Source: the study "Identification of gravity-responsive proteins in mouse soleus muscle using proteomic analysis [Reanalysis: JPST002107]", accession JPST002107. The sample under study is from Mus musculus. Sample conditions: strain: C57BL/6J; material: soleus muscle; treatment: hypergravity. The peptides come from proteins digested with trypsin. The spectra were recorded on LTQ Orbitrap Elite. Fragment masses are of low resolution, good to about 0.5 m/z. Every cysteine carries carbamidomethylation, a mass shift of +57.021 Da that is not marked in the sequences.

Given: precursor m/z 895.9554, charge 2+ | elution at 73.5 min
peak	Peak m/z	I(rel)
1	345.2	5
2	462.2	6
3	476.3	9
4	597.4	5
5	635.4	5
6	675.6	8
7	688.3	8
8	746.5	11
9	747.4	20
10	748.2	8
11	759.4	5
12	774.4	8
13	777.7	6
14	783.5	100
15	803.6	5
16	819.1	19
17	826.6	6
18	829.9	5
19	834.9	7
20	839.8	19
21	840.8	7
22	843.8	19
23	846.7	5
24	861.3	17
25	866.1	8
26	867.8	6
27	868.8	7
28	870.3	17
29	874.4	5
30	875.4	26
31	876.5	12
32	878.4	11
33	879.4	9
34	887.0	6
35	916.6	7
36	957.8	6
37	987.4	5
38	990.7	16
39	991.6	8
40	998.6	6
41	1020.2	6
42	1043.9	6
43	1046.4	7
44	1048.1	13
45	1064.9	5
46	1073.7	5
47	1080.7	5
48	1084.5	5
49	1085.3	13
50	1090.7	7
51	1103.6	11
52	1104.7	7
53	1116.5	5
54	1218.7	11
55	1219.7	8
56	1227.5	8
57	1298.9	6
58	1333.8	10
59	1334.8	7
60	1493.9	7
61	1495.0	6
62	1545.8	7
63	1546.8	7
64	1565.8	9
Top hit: ILACDDLDEAAKMVVK
Probability: 99%
Chemical formula: C76H131N19O26S2
Monoisotopic mass: 1789.8954 Da
Error: +0.5 ppm
From protein: Succinate--CoA ligase [ADP-forming] subunit beta, mitochondrial (Sucla2, Q9Z2I9)
Species: Mus musculus
Fragment annotation: 345.2 y3 | 476.3 y4 | 675.6 y6 | 688.3 b6 | 746.5 y7 | 747.4 y13++ | 839.8 y15++ | 875.4 y8 | 876.5 y8 isotope | 887.0 p-H2O++ | 916.6 b8 | 990.7 y9 | 991.6 y9 isotope | 1103.6 y10 | 1104.7 y10 isotope | 1116.5 b10 | 1218.7 y11 | 1219.7 y11 isotope | 1333.8 y12 | 1334.8 y12 isotope | 1493.9 y13 | 1495.0 y13 isotope | 1545.8 b14